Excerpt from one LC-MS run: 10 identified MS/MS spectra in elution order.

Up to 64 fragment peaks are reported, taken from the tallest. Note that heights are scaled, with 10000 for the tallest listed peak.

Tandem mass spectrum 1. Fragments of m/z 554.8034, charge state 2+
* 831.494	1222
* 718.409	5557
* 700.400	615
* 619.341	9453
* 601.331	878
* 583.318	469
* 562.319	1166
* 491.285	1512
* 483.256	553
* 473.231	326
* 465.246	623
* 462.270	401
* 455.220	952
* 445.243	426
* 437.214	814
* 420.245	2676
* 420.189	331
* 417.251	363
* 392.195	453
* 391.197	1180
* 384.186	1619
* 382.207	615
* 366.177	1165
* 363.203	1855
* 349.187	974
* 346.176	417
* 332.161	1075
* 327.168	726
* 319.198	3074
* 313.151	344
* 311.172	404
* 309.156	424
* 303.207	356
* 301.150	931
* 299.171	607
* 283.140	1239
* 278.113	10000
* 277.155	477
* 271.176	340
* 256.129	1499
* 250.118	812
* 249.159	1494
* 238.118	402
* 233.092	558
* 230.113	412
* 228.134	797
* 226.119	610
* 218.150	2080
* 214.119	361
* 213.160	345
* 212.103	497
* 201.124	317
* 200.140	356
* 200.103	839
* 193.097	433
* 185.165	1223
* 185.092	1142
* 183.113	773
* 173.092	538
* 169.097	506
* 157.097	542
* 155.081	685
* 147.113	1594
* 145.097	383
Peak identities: 147.113 y1 +K | 218.150 y2 +A | 319.198 y3 +T | 420.245 y4 +T | 491.285 y5 +A | 562.319 y6 +A | 619.341 y7 +G | 718.409 y8 +V | 831.494 y9 +L | 278.113 b3 +GGY | 391.197 b4 +L | 200.140 y2-H2O | 201.124 y2-NH3 | 601.331 y7-H2O | 700.400 y8-H2O | 250.118 a3 | 363.203 a4 | 145.097 internal-AT-CO | 155.081 internal-AT-H2O | 157.097 internal-VG | 173.092 internal-AT | 185.165 internal-LV-CO | 200.103 internal-GAA | 213.160 internal-LV | 228.134 internal-VGA | 249.159 internal-YL-CO | 277.155 internal-YL | 299.171 internal-VGAA | 301.150 internal-GAAT
Candidates:
  GGYLVGAATTAK, probability 0.99
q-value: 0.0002
Peptide ends: one end was not made by the enzyme

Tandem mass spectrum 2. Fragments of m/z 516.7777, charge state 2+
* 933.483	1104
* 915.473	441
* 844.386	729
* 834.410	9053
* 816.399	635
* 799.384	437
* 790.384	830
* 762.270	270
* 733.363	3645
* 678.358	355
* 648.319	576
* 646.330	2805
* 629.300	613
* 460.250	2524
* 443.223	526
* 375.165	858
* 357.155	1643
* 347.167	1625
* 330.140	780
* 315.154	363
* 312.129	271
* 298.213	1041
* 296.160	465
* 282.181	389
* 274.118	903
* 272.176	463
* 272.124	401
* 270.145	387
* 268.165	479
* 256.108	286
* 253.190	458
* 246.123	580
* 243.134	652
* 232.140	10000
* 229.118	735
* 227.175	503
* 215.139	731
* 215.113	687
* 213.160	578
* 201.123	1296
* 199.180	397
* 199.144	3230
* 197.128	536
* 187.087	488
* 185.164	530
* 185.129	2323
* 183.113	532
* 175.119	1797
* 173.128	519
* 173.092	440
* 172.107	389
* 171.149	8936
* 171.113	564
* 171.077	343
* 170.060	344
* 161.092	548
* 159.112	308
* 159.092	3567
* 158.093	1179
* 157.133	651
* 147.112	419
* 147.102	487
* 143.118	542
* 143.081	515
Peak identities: 175.119 y1 +R | 232.140 y2 +G | 347.167 y3 +D | 460.250 y4 +L | 646.330 y5 +W | 733.363 y6 +S | 834.410 y7 +T | 933.483 y8 +V | 199.144 b2 +VV | 158.093 y1-NH3 | 215.113 y2-NH3 | 330.140 y3-NH3 | 443.223 y4-NH3 | 629.300 y5-NH3 | 315.154 y5-NH3++ | 816.399 y7-H2O | 915.473 y8-H2O | 282.181 b3-H2O | 171.149 a2 | 173.128 internal-VT-CO | 183.113 internal-VT-H2O | 201.123 internal-VT | 229.118 internal-LD | 246.123 internal-SW-CO | 256.108 internal-SW-H2O | 274.118 internal-SW | 357.155 internal-TSW-H2O | 375.165 internal-TSW | 159.092 imm W
Candidates:
  VVTSWLDGR, probability 0.99
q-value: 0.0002
Peptide ends: one end was not made by the enzyme

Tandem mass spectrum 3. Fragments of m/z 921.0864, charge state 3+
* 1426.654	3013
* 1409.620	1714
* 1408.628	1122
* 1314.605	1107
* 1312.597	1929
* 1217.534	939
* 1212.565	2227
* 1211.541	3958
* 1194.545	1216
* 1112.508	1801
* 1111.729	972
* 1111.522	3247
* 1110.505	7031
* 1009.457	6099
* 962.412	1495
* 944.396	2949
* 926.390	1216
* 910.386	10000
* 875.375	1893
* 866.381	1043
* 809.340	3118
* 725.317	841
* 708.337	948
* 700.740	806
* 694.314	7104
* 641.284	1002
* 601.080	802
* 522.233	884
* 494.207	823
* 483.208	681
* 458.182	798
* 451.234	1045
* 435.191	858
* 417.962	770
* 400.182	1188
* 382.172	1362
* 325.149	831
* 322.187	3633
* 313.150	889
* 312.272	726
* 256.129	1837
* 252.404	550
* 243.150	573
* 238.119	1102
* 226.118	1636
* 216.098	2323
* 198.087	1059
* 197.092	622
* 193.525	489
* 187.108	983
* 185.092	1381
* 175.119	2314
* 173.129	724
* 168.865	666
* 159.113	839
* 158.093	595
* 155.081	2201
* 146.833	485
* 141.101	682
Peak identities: 175.119 y1 +R | 322.187 y2 +F | 451.234 y3 +E | 694.314 y5 +NE | 809.340 y6 +D | 910.386 y7 +T | 1009.457 y8 +V | 1110.505 y9 +T | 1211.541 y10 +T | 1312.597 y11 +T | 1426.654 y12 +N | 155.081 b2 +GP | 226.118 b3 +A | 313.150 b4 +S | 400.182 b5 +S | 875.375 b10 | 962.412 b11 +S | 158.093 y1-NH3 | 1408.628 y12-H2O | 1409.620 y12-NH3 | 382.172 b5-H2O | 641.284 b8-H2O | 944.396 b11-H2O | 1217.534 b14-H2O | 159.113 internal-SV-CO | 187.108 internal-SV | 198.087 internal-NT-H2O | 216.098 internal-NT | 238.119 internal-PAS-H2O | 256.129 internal-PAS
Candidates:
  GPASSSATTDSVSSVNTTTVTDNEEFR isolated at M+1, probability 0.99
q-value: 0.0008

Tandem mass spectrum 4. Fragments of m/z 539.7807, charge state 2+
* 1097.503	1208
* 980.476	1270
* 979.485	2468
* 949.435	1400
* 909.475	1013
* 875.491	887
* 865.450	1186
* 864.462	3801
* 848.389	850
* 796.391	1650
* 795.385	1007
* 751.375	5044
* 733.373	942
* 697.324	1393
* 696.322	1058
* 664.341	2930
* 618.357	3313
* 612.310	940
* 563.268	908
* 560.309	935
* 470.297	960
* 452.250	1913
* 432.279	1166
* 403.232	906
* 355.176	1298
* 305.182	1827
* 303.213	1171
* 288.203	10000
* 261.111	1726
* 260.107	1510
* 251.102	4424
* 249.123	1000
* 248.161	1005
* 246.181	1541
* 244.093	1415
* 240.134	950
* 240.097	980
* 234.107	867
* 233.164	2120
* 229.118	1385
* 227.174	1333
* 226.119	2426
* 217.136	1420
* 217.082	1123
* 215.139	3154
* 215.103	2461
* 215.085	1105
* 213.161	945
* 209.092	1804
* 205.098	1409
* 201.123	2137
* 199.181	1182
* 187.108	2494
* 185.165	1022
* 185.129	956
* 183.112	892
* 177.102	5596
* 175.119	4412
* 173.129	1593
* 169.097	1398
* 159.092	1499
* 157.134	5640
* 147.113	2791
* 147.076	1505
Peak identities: 175.119 y1 +R | 288.203 y2 +L | 403.232 y3 +D | 664.341 y5 +NF | 751.375 y6 +S | 864.462 y7 +L | 979.485 y8 +D | 215.103 b2 +VD | 187.108 a2
Candidates:
  VDLSNFDLR, probability 0.99
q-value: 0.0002
Peptide ends: one end was not made by the enzyme

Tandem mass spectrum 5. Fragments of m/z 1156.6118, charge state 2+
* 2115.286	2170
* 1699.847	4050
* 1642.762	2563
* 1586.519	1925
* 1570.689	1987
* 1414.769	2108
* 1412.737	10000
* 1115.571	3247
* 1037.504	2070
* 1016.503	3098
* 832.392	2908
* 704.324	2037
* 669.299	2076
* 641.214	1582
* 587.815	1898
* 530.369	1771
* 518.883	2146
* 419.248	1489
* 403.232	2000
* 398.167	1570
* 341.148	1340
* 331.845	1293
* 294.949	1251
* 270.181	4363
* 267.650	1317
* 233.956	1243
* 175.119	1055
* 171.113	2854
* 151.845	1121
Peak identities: 175.119 y1 +R | 403.232 y3 +EV | 704.324 y6 +GED | 832.392 y7 +Q | 1016.503 y9 +AI | 1115.571 y10 +V | 1412.737 y13 +PTV | 1699.847 y16 +GTE | 171.113 b2 +VA | 270.181 b3 +V
Candidates:
  VAVITQGTEPTVVAIQGEDEVR isolated at M+1, probability 0.90
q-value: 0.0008

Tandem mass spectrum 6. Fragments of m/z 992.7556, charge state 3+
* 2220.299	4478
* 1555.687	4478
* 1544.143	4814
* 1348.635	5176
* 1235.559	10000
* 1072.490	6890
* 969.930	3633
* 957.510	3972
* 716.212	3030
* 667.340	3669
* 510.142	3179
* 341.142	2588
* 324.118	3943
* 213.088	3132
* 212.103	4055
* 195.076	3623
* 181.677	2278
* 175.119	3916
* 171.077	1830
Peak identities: 175.119 y1 +R | 667.340 y5 | 1072.490 y8 +FEE | 1235.559 y9 +Y | 1348.635 y10 +L | 212.103 b2 +NP | 341.142 b3 +E | 195.076 b2-NH3 | 324.118 b3-NH3
Candidates:
  NPETMSTDYDC[+57.0215]ADKLYFEELSYER, probability 0.90
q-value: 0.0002
Peptide ends: one end was not made by the enzyme

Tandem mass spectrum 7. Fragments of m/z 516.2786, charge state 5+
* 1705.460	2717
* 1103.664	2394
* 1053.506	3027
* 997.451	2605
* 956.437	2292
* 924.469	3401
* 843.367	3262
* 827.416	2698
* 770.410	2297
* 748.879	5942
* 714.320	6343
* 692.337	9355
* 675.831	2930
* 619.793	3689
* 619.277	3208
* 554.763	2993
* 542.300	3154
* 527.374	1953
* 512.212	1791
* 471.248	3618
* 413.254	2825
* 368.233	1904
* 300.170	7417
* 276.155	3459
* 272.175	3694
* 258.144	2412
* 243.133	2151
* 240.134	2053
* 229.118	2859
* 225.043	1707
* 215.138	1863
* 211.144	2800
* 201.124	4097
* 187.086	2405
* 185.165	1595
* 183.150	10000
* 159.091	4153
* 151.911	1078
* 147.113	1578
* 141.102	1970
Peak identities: 147.113 y1 +K | 276.155 y2 +E | 997.451 y8 | 692.337 y11++ +VMR | 748.879 y12++ +I | 300.170 b2 +LW | 413.254 b3 +L | 542.300 b4 +E | 770.410 b6 +LD | 258.144 y2-H2O | 272.175 a2 | 471.248 internal-LELD | 159.091 imm W
Candidates:
  LWLELDIVPIVMRPDDEHKEK isolated at M+2, probability 0.90
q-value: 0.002

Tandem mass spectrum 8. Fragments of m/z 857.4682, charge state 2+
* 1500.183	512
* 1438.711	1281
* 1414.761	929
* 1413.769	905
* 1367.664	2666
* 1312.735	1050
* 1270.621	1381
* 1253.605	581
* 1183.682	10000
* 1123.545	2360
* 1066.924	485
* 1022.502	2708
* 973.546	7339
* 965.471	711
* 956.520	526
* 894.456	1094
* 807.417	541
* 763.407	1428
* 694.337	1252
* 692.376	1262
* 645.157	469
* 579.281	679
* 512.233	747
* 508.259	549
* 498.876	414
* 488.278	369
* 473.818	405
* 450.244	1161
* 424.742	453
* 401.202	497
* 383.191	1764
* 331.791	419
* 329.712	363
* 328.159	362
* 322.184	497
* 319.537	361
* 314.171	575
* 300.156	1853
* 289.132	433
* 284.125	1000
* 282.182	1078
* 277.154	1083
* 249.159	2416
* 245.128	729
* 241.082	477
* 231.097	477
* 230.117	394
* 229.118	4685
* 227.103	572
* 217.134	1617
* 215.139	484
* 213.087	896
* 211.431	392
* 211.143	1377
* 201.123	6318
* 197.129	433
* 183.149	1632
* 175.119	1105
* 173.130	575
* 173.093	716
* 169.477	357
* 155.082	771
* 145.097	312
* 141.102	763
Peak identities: 175.119 y1 +R | 322.184 y2 +F | 450.244 y3 +Q | 579.281 y4 +E | 692.376 y5 +L | 763.407 y6 +A | 973.546 y8 +PL | 1183.682 y10 +PI | 1312.735 y11 +E | 1413.769 y12 +T | 229.118 b2 +DI | 300.156 b3 +A | 401.202 b4 +T | 956.520 y8-NH3 | 383.191 b4-H2O | 512.233 b5-H2O | 201.123 a2 | 145.097 internal-AT-CO | 155.082 internal-AT-H2O | 173.093 internal-AT | 183.149 internal-PI-CO | 211.143 internal-PI | 213.087 internal-TE-H2O | 227.103 internal-EP | 231.097 internal-TE | 282.182 internal-PLA | 314.171 internal-ALE | 1414.761 y12 isotope
Candidates:
  DIATEPIPLALEQFR isolated at M+1, probability 0.99
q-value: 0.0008

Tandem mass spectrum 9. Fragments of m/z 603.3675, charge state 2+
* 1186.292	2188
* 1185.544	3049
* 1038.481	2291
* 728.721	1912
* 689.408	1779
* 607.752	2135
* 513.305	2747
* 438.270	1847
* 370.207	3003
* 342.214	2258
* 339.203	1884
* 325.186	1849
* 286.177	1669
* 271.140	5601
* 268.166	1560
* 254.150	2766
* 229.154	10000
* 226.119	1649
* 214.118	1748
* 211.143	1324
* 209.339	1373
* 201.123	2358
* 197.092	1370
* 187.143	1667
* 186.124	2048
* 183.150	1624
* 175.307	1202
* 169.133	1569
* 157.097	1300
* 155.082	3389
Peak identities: 229.154 y2 +PL | 286.177 y3 +G | 157.097 b2 +GV | 271.140 b3 +N | 370.207 b4 +V | 211.143 y2-H2O | 268.166 y3-H2O | 339.203 y4-H2O | 342.214 a4 | 226.119 internal-AGP | 254.150 internal-GPV | 325.186 internal-GPVA
Candidates:
  GVNVLLGPVAGPL, probability 0.90
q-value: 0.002
Peptide ends: one end was not made by the enzyme

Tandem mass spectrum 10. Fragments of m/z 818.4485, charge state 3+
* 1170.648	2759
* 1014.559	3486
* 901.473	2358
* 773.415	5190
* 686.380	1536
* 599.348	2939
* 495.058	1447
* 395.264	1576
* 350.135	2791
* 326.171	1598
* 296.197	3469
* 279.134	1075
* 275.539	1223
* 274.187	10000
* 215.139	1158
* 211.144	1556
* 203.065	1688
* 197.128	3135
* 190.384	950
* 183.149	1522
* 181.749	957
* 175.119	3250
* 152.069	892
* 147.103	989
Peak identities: 175.119 y1 +R | 274.187 y2 +V | 599.348 y5 +PID | 686.380 y6 +S | 773.415 y7 +S | 901.473 y8 +Q | 1014.559 y9 +I | 1170.648 y11 +GV | 203.065 b2 +SD | 350.135 b3 +F | 183.149 internal-PL-CO | 197.128 internal-PV | 211.144 internal-PL | 215.139 internal-LT | 296.197 internal-PVV | 326.171 internal-PID | 395.264 internal-PVVV
Candidates:
  SDFLTPLPVVVDGVIQSSPIDVR, probability 0.90
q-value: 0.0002
Peptide ends: one end was not made by the enzyme

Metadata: Organism of origin: Madurella mycetomatis. Conditions of this sample: strain: MM55; material: mycelia; treatment: iron limitation; time: 7 days; medium: iron-deplete yeast nitrogen base with glucose and glutamine, pH 6.5; extract: SDS lysate, FASP tryptic digest. Proteins were cut into peptides with trypsin. Note that the data were acquired on Q Exactive with HCD fragmentation.